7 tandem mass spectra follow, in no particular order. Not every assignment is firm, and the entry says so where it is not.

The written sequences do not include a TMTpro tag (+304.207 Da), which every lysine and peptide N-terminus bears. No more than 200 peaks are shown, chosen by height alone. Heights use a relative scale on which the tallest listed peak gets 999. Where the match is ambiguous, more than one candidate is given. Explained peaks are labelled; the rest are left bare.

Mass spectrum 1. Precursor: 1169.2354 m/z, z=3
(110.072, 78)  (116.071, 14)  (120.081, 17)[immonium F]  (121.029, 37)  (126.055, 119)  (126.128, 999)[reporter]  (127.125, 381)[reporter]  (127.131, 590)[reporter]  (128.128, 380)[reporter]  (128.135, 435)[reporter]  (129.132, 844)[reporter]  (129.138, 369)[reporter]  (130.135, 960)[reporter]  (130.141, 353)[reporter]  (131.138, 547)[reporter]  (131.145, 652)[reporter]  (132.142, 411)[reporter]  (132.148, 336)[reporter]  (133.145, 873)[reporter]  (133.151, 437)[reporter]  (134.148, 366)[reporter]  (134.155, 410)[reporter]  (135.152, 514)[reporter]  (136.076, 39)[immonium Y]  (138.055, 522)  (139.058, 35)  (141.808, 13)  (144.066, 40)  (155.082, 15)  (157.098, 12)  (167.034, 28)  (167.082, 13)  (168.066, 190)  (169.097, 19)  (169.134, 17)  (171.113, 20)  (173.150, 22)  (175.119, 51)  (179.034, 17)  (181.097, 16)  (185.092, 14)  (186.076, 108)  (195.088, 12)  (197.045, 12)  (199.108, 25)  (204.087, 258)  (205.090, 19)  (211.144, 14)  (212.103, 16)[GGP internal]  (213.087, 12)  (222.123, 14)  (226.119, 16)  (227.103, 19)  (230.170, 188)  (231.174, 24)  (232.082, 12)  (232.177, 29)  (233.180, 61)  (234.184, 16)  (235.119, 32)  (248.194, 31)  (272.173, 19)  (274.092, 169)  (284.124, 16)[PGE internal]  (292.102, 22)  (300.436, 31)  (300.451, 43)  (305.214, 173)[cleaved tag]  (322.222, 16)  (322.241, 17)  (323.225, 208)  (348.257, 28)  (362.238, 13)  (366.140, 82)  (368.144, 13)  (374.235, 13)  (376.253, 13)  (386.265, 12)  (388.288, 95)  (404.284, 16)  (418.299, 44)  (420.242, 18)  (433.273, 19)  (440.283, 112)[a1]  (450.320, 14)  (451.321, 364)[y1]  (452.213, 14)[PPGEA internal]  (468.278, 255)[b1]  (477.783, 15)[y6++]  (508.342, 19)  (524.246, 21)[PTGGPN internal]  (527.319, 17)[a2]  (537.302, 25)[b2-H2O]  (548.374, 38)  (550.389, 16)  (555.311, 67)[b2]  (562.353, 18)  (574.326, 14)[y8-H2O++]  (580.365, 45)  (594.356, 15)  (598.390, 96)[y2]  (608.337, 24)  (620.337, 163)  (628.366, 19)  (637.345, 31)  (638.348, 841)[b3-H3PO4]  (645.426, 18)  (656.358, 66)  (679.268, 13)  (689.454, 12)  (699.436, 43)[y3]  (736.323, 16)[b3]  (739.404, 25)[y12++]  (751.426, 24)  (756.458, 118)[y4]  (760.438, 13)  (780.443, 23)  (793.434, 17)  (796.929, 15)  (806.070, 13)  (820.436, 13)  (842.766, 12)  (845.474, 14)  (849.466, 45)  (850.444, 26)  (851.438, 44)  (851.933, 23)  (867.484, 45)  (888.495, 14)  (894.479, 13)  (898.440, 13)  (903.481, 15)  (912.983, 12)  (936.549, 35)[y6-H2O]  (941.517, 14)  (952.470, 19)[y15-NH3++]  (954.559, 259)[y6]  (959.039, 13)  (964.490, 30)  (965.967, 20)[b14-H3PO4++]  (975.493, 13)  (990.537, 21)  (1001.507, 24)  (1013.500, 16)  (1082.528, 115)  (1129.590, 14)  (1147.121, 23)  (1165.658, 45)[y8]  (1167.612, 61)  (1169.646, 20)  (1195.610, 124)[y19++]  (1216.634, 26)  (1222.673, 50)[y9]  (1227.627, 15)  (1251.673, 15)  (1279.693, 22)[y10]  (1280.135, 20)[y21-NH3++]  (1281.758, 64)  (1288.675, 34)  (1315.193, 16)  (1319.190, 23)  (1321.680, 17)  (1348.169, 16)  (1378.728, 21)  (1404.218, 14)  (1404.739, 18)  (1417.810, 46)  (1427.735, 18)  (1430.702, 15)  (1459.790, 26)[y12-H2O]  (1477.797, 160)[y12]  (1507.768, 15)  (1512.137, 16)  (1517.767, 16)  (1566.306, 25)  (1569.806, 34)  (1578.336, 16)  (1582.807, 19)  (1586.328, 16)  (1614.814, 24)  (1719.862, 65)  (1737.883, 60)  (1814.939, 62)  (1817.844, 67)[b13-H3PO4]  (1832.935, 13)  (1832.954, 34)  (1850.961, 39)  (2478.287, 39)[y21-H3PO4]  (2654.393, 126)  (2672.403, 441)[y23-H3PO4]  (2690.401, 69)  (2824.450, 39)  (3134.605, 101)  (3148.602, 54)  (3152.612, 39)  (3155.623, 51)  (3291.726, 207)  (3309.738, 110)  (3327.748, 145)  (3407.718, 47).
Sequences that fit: {"YST[+79.9663]PPGEALERYS[+79.9663]IPTGGPNPTGTFK": "75%", "YST[+79.9663]PPGEALERY[+79.9663]SIPTGGPNPTGTFK": "15%", "YSTPPGEALERY[+79.9663]S[+79.9663]IPTGGPNPTGTFK": "5%"}
The fragments leave the site open.
Precursor neutral mass: 3504.684 Da

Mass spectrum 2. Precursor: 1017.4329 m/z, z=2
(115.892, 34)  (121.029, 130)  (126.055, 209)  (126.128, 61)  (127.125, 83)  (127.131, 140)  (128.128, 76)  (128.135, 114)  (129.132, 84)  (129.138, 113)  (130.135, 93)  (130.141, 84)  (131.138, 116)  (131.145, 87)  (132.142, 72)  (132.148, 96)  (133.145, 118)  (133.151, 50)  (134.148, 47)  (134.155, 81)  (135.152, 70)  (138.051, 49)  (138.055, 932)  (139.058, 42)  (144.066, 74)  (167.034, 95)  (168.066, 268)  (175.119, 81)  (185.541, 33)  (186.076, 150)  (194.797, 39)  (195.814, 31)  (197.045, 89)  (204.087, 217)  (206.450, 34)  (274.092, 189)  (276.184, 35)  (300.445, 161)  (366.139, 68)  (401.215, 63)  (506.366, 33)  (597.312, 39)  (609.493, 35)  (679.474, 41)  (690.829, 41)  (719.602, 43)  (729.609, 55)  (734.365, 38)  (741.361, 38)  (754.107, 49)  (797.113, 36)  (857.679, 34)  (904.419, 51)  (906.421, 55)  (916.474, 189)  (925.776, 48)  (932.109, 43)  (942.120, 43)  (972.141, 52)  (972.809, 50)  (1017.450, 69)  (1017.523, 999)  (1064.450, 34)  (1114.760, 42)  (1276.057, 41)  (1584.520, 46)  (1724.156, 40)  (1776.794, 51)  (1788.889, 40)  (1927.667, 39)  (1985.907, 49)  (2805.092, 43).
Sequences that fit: unidentified
Precursor neutral mass: 2032.851 Da

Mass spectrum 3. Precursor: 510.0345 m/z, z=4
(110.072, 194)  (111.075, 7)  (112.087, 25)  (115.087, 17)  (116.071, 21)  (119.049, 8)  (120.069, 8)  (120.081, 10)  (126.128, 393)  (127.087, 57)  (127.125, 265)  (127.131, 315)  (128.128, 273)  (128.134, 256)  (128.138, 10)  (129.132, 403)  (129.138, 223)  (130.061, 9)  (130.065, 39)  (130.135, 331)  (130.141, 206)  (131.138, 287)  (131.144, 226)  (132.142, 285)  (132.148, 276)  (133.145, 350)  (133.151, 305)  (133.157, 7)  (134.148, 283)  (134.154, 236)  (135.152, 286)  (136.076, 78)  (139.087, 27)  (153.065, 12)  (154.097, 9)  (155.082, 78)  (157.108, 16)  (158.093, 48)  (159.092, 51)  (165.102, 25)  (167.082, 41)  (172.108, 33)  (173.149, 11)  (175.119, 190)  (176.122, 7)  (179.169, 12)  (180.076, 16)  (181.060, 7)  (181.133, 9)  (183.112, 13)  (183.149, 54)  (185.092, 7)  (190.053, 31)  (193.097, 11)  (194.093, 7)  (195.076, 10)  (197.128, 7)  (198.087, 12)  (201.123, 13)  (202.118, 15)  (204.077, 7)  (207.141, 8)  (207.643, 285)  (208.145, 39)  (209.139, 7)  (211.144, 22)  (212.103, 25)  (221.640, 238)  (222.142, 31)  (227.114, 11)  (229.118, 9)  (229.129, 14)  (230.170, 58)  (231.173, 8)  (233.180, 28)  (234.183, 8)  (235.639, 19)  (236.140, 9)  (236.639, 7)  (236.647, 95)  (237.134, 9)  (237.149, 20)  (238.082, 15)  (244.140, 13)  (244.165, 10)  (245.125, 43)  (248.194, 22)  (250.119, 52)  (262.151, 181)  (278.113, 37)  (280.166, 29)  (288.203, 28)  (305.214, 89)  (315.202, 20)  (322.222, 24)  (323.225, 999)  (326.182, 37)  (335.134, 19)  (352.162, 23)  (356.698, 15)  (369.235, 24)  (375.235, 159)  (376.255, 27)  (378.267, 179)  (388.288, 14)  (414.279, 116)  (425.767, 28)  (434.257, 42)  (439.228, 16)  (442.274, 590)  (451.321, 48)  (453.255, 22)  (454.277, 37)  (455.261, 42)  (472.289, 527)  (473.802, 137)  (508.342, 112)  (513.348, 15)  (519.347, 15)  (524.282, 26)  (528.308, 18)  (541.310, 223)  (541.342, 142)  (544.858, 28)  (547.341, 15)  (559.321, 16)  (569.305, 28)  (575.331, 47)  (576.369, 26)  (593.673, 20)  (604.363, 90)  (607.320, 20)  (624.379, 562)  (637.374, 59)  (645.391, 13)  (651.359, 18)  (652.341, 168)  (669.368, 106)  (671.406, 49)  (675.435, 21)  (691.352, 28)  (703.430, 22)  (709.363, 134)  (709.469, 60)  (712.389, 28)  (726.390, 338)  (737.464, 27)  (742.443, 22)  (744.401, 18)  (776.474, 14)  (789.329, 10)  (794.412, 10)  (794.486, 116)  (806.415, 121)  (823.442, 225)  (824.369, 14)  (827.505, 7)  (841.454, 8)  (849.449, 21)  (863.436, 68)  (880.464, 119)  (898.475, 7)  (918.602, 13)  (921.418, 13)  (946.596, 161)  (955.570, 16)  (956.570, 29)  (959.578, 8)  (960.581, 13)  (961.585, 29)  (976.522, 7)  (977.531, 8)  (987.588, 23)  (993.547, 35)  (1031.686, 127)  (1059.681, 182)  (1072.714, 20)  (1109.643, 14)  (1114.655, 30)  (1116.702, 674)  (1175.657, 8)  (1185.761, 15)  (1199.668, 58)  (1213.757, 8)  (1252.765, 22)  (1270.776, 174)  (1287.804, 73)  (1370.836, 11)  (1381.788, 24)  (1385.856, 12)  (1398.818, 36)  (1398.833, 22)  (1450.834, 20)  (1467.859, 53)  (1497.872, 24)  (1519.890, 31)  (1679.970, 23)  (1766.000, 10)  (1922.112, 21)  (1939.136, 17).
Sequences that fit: no confident match
Precursor neutral mass: 2036.109 Da

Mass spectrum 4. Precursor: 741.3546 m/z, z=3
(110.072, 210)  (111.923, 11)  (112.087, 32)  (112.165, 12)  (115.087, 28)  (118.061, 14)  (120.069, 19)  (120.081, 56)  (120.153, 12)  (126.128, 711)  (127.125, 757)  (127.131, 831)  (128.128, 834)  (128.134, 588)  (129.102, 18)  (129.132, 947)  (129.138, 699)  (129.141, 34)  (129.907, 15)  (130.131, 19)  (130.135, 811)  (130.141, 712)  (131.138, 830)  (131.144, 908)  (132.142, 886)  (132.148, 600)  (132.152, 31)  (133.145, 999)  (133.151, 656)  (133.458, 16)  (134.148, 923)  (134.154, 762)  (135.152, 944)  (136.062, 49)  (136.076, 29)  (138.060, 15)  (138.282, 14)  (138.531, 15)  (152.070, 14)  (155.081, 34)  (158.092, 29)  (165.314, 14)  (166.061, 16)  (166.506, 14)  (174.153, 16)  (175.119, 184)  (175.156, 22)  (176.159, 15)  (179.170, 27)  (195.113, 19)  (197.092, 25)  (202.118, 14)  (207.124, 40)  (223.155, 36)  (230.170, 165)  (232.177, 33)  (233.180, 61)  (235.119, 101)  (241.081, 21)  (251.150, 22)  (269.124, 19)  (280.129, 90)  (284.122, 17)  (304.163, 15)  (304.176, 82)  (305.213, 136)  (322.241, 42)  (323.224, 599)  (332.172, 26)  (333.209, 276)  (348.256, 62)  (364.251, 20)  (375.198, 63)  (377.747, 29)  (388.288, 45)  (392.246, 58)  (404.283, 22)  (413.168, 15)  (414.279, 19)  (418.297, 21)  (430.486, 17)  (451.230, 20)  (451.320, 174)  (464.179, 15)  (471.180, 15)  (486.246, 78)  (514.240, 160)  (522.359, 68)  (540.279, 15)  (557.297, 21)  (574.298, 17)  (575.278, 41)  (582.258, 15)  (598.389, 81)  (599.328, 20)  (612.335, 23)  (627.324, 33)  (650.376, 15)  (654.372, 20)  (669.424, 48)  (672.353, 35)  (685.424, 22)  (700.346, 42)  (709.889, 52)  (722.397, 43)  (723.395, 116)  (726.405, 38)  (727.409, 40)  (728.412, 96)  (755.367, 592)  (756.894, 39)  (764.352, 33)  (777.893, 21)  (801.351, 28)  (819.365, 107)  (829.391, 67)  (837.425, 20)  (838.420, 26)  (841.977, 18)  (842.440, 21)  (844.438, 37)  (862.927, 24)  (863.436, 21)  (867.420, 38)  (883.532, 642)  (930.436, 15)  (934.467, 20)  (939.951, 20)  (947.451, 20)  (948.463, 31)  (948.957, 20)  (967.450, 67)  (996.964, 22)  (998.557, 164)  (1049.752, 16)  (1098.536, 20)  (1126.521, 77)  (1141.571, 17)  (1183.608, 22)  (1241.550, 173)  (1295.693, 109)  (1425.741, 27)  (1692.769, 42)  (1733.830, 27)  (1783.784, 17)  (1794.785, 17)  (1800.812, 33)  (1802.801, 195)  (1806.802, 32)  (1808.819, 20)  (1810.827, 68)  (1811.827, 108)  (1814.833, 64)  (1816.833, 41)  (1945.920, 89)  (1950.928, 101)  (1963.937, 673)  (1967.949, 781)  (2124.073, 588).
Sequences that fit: unknown
Precursor neutral mass: 2221.042 Da

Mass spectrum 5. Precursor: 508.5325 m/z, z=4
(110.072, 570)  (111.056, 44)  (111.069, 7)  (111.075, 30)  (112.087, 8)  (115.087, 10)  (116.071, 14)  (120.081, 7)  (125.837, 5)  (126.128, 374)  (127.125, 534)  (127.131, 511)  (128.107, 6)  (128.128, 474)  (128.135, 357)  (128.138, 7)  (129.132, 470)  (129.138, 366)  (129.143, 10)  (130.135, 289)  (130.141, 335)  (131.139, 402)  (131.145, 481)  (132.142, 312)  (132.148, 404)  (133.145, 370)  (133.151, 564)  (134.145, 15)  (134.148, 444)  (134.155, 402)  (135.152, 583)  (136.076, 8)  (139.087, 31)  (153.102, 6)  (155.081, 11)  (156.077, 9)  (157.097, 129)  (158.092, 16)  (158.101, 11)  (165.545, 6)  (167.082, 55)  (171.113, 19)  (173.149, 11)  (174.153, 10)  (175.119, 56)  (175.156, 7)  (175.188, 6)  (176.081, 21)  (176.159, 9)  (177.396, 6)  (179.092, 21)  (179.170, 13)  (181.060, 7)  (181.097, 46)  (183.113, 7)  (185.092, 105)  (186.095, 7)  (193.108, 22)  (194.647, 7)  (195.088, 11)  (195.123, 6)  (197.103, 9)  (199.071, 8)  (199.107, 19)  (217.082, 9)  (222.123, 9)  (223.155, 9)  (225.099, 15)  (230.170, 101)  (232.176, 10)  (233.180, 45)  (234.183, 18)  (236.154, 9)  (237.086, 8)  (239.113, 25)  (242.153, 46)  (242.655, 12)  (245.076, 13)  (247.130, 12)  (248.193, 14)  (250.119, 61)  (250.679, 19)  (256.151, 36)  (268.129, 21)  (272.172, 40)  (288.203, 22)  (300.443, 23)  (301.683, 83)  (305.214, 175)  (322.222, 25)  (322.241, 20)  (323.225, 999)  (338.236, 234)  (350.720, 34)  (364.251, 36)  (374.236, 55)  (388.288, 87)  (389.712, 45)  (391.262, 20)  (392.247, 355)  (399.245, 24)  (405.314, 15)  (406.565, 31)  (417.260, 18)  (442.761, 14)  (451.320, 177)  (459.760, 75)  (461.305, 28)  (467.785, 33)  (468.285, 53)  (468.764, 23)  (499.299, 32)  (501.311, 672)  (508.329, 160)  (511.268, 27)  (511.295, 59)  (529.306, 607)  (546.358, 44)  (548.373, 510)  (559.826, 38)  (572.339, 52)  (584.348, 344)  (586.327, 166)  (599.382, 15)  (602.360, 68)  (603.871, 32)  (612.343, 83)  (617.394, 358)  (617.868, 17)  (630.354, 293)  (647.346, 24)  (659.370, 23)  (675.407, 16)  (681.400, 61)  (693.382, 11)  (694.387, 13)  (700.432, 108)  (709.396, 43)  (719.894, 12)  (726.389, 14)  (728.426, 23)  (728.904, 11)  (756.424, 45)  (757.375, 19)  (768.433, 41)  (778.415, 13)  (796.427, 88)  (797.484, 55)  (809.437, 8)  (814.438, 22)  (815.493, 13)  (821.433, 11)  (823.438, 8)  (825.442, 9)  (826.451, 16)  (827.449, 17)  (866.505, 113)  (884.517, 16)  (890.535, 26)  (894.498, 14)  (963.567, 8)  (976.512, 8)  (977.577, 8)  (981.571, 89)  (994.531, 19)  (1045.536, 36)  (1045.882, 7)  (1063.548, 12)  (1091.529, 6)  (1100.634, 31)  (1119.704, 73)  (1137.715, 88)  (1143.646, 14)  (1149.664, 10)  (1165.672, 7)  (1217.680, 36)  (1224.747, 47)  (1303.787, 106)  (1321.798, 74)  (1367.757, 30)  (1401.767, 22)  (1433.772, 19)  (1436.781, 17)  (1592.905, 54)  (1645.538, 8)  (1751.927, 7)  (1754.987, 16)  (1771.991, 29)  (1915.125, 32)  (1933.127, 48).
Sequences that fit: not identified
Precursor neutral mass: 2030.101 Da

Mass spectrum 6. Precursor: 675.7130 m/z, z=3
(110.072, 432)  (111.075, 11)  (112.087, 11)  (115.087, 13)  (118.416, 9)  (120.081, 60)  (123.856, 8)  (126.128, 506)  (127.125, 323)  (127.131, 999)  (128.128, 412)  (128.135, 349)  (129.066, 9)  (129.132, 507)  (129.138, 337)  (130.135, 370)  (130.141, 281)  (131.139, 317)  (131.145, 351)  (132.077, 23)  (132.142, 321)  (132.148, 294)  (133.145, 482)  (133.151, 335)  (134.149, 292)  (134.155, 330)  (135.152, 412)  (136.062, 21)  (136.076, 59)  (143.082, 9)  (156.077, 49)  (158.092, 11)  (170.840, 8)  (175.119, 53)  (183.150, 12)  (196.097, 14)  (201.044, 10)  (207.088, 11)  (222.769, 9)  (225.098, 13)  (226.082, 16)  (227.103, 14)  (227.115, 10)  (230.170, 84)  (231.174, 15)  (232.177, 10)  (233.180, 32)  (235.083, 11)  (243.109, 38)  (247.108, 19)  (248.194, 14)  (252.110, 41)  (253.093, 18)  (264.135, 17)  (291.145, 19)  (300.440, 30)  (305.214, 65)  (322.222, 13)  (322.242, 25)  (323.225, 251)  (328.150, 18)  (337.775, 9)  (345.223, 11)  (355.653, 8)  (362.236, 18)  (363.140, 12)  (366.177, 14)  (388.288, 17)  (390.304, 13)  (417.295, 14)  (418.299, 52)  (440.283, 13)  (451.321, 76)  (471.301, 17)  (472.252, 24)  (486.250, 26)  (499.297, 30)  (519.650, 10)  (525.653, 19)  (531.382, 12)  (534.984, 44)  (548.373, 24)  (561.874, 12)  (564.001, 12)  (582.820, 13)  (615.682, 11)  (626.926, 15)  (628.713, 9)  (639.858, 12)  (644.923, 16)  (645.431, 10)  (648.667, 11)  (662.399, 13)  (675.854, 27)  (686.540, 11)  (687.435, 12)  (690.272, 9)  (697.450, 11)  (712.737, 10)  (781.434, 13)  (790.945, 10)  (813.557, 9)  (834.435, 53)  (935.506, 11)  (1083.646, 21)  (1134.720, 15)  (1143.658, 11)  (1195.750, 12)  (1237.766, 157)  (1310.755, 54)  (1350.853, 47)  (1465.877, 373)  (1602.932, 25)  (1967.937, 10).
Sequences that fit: unassigned
Precursor neutral mass: 2024.117 Da

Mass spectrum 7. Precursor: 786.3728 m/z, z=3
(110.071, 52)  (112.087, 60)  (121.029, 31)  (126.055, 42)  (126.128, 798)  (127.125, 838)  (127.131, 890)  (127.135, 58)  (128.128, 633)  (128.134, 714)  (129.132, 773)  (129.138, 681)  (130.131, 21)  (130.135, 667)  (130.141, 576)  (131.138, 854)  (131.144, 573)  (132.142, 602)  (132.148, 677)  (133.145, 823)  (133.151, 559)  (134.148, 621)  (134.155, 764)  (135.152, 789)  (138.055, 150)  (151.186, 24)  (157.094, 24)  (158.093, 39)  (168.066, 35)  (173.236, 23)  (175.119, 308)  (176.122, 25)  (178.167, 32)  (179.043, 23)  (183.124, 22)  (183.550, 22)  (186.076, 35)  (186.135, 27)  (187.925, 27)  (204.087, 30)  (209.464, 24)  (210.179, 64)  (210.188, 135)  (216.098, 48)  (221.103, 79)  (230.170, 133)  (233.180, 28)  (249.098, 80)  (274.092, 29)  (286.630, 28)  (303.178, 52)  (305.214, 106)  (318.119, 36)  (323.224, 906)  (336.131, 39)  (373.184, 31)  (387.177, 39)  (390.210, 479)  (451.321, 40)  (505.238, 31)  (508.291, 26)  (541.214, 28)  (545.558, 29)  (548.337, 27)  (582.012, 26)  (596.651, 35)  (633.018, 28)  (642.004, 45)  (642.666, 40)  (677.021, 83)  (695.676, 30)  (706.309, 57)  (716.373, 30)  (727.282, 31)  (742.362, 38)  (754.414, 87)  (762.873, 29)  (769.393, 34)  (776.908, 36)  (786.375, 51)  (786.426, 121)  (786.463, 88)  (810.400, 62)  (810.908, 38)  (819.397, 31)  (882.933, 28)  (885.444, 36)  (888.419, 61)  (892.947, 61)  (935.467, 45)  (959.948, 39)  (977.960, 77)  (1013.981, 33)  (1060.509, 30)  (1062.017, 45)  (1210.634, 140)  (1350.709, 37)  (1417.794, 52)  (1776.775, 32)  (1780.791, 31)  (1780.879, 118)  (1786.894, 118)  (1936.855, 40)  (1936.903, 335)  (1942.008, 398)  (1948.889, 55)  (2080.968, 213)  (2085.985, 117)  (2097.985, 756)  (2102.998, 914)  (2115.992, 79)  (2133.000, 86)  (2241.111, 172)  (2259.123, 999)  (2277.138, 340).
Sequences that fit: unidentified
Precursor neutral mass: 2356.097 Da

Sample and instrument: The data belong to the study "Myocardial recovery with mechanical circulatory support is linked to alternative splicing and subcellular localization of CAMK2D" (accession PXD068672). The analysed material came from Homo sapiens. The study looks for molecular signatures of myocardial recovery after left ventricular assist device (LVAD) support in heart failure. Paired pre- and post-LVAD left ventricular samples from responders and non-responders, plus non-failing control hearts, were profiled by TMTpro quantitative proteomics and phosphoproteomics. Digest: trypsin. What were the spectra measured on? Q Exactive HF-X. Fragments with a clear isotope pattern were recalculated as singly charged ions.